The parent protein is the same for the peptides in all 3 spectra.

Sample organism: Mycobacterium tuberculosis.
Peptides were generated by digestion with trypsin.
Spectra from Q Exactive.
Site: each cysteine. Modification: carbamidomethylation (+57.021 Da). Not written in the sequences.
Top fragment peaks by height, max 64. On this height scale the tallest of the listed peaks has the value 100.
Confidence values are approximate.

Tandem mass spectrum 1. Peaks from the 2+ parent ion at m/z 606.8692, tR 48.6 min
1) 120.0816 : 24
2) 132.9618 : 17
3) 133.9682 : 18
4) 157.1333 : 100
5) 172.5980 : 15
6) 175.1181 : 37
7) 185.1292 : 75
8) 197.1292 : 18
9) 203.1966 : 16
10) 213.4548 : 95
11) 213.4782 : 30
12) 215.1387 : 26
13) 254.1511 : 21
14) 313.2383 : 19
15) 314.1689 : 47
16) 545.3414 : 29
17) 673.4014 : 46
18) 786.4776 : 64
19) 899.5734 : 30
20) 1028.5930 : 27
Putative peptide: AIEILQTGVIR (prob. 99%)
Fragment annotation: a(2) = 157.13, y(1) = 175.12, b(2) = 185.13, b(3) = 314.17, y(5) = 545.34, y(6) = 673.40, y(7) = 786.48, y(8) = 899.57, y(9) = 1028.59

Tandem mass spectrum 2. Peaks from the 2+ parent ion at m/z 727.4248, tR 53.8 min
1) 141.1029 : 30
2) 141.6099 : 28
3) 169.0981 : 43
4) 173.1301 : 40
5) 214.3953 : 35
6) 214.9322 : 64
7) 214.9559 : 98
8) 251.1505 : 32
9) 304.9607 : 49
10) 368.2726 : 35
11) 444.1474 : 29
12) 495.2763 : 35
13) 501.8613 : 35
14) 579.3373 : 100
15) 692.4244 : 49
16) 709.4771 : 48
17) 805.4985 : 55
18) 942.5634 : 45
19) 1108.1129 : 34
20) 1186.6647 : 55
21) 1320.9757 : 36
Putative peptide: APVPFHLLPHVAR (prob. 99%)
Fragment annotation: a(2) = 141.10, b(2) = 169.10, y(5) = 579.34, y(6) = 692.42, y(7) = 805.50, y(8) = 942.56, y(10) = 1186.66

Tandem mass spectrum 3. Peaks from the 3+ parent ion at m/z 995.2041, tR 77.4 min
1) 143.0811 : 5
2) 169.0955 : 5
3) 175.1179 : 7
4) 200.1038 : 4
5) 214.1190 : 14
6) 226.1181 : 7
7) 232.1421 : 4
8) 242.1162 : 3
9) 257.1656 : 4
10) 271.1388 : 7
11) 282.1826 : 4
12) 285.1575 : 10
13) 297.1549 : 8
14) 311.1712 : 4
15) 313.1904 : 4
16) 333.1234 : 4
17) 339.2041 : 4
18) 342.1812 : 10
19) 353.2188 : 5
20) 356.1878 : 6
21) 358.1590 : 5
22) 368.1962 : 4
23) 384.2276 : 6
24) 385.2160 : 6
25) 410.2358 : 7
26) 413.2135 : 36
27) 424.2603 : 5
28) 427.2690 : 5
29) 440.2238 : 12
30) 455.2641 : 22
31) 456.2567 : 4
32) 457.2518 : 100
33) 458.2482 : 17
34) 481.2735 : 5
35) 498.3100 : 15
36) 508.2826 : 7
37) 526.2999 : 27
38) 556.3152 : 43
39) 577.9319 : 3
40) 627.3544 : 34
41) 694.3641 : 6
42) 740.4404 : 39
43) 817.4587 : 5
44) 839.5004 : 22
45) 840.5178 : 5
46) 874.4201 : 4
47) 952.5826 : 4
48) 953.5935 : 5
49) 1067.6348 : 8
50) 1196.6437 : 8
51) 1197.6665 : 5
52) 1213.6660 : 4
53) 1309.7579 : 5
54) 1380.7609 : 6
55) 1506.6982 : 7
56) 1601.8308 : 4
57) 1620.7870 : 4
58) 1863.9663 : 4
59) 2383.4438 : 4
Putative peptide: AAAAAGIPFSLSTLATCAIEDLVIAVPQGR (prob. 99%)
Fragment annotation: b(2) = 143.08, y(1) = 175.12, internal AAG = 200.10, b(3) = 214.12, internal PQ = 226.12, y(2) = 232.14, internal AAAG = 271.14, b(4) = 285.16, internal ATC = 333.12, internal AGIP = 339.20, b(5) = 356.19, internal IED = 358.16, a(6) = 385.22, b(6) = 413.21, y(4)-NH3 = 440.22, y(4) = 457.25, b(7)-H2O = 508.28, b(7) = 526.30, y(5) = 556.32, y(6) = 627.35, y(7) = 740.44, y(8) = 839.50, y(9) = 952.58, y(9) iso1 = 953.59, y(10) = 1067.63, y(11) = 1196.64, y(12) = 1309.76, y(13) = 1380.76

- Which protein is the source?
  Putative L-lactate dehydrogenase (lldD, P9WND5).

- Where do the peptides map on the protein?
  AAAAAGIPFSLSTLATCAIEDLVIAVPQGR (126-155), APVPFHLLPHVAR (309-321), AIEILQTGVIR (373-383).

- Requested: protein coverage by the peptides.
  Together they cover 54 out of 414 residues (13%).